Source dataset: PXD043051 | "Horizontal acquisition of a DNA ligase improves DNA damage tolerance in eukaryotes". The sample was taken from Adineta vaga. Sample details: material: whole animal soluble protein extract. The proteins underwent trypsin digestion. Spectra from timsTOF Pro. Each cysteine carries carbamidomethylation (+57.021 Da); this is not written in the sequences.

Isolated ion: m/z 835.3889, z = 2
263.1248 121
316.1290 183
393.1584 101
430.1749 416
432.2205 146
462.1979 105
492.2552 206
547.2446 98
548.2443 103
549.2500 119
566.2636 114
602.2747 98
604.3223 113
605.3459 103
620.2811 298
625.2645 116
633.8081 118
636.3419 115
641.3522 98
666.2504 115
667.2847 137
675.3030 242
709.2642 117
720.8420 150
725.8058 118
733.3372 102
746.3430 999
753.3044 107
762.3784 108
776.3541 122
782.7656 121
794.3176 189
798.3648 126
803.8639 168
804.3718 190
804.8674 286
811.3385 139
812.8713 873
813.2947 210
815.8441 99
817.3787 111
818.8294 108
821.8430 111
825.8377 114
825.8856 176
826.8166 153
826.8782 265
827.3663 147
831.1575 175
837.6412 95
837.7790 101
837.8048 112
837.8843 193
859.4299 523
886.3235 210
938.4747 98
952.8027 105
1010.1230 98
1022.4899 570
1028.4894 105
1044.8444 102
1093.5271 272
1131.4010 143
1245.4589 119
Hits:
  WENFAYIAQDEGAR (99%)
Modifications: none; Calculated mass: 1668.7532 Da; Mass error: +6.0 ppm; Intensity explained: 36%; Cleavages seen: 9 of 13; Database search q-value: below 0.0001; Precursor neutral mass: 1668.763 Da; Stretches of unproven order: W1-E2, E11-R14
Marked peaks: 316.1290 b2 | 430.1749 b3 | 432.2205 y4 | 462.1979 internal ENFA | 547.2446 y5 | 675.3030 y6 | 733.3372 y13-H2O^2+ | 746.3430 y7 | 794.3176 b6-NH3 | 811.3385 b6 | 826.8782 prec-NH3^2+ | 859.4299 y8 | 1022.4899 y9 | 1093.5271 y10